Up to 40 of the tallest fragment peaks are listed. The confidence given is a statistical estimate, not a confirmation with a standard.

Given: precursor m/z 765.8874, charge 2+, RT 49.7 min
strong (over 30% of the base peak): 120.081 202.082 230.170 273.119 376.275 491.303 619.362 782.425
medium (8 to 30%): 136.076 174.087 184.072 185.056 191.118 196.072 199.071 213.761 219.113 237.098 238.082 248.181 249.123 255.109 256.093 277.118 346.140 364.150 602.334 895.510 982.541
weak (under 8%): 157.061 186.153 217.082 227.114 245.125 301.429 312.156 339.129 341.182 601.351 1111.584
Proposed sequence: NSAFESLYQDK[TMT6plex] (prob. 0.99)
Modifications: a TMT 6/10/11-plex tag on K11; Molecular formula: C65[13C]4H104N15[15N]O23; Theoretical neutral mass: 1529.7565 Da; Precursor mass error: +2.5 ppm; Explained intensity: 89%; Bond coverage: 9 of 10; Source protein: U5 small nuclear ribonucleoprotein 200 kDa helicase (Snrnp200, Q6P4T2); Location: 1314-1324; Species: Mus musculus
Peaks accounted for: F immonium (120.081); Y immonium (136.076); a2 (174.087); b2-H2O (184.072); b2-NH3 (185.056); internal-AF-CO (191.118); internal-ES-H2O (199.071); b2 (202.082); internal-ES (217.082); internal-AF (219.113); tag ion (230.170); a3 (245.125); internal-FE-CO (249.123); b3-H2O (255.109); b3-NH3 (256.093); b3 (273.119); internal-FE (277.118); internal-FES-H2O (346.140); internal-FES (364.150); y1 (376.275); y2 (491.303); y3-H2O (601.351); y3-NH3 (602.334); y3 (619.362); y4 (782.425); y5 (895.510); y6 (982.541); y7 (1111.584)

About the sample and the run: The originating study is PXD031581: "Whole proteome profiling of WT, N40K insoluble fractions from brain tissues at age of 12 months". Origin (species): Mus musculus. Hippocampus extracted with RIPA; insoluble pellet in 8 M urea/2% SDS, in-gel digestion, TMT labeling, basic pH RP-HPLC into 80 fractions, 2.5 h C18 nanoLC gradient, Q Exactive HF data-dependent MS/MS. Sample details: run type: fraction series; material: hippocampus; time: 12 months of age; extract: RIPA-insoluble fraction (8 M urea, 2% SDS); tmt mix: wild type and N40K transgenic; fraction: 33. Digestion was done with trypsin. Peptides were fragmented with HCD and the spectra were recorded on Q Exactive HF.